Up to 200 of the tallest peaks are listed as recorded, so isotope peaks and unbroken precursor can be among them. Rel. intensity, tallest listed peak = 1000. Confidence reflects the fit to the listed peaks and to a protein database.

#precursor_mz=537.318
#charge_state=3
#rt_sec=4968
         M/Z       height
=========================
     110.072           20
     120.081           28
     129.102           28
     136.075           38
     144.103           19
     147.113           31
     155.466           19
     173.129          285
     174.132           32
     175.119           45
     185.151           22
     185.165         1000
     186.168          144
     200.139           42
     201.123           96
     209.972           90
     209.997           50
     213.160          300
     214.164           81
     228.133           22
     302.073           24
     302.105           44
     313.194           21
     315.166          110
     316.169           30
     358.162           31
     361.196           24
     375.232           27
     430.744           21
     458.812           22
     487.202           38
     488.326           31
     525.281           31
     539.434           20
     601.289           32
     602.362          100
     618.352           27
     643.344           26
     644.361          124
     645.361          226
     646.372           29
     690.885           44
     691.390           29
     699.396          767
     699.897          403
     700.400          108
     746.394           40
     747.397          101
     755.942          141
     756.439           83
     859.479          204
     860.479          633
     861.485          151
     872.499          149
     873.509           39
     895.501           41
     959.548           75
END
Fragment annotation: 175.119 y1+ +R | 375.232 y3+ +SL | 488.326 y4+ +L | 602.362 y5+ +N | 699.396 y13++ | 755.942 y14++ +I | 213.160 b2+ +VI | 895.501 b9+ | 618.352 b12++ +LNL | 690.885 y13-NH3++ | 185.165 a2+ | 173.129 int(LS-CO) | 200.139 int(LN-CO) | 201.123 int(LS) | 228.133 int(LN) | 315.166 int(NLS) | 174.132 int(LS-CO) iso1 | 186.168 a2+ iso1 | 214.164 b2+ iso1 | 316.169 int(NLS) iso1 | 691.390 y13-NH3++ iso1 | 699.897 y13++ iso1 | 700.400 y13++ iso2 | 756.439 y14++ iso1
Rank 1: VIGVRPDGTLNLSLR
Match confidence: 99%
Modified residues: none
Theoretical neutral mass: 1608.9311 Da
Share of listed intensity explained: 62%
Bond coverage: 7 of 14
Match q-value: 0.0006
Measured neutral mass: 1608.932 Da

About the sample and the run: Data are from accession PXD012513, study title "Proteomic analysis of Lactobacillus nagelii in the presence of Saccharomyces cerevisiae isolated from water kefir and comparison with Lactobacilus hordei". Conditions of this sample: organism: Liquorilactobacillus hordei; strain: TMW 1.1822; material: whole culture cells; treatment: none (single culture); time: 10 hour; medium: water kefir medium. Proteolysis: trypsin. Instrument used: Q Exactive HF. Fragmentation used: HCD.